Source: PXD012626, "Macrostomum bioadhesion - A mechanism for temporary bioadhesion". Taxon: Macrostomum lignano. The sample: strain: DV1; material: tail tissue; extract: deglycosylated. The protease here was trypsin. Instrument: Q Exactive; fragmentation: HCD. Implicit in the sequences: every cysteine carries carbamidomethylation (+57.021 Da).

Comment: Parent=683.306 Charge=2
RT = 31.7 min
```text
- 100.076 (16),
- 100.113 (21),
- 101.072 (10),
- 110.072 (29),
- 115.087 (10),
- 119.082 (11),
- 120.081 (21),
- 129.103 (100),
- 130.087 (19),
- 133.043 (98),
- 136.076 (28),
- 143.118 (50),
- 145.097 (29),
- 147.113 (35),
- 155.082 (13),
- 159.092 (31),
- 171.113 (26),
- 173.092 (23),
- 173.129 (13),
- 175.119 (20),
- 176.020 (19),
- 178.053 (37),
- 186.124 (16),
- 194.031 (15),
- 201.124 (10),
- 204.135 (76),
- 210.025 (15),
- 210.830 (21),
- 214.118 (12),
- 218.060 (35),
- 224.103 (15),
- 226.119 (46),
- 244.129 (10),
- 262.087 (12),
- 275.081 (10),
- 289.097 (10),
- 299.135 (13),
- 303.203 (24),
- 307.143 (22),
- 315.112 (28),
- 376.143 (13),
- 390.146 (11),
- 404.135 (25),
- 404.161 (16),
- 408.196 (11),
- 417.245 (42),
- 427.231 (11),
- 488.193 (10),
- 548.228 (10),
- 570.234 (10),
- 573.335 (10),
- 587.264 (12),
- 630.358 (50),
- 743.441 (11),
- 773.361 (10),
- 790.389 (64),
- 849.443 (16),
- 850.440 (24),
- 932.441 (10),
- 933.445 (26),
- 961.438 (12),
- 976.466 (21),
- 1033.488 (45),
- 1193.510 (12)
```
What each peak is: {"y1": 147.113, "y2": 204.135, "y3": 303.203, "y4": 417.245, "y6": 573.335, "y7": 630.358, "y8": 790.389, "y9": 976.466, "y10": 1033.488, "y11": 1193.510, "b2": 173.092, "b4": 390.146, "y1-H2O": 129.103, "y1-NH3": 130.087, "y2-H2O": 186.124, "y8-NH3": 773.361, "b2-H2O": 155.082, "b3-H2O": 315.112, "a2": 145.097, "int. GGV": 214.118, "int. CGG": 275.081, "immonium C(cam)": 133.043, "immonium W": 159.092}
Match: ATCGWCGGVNVGK (prob. 99%)
Mods: only the fixed ones
Elemental formula: C56H88N18O18S2
Theoretical neutral mass: 1364.5965 Da
Matched intensity: 51%
Order taken from the database: A1-T2, G8-V9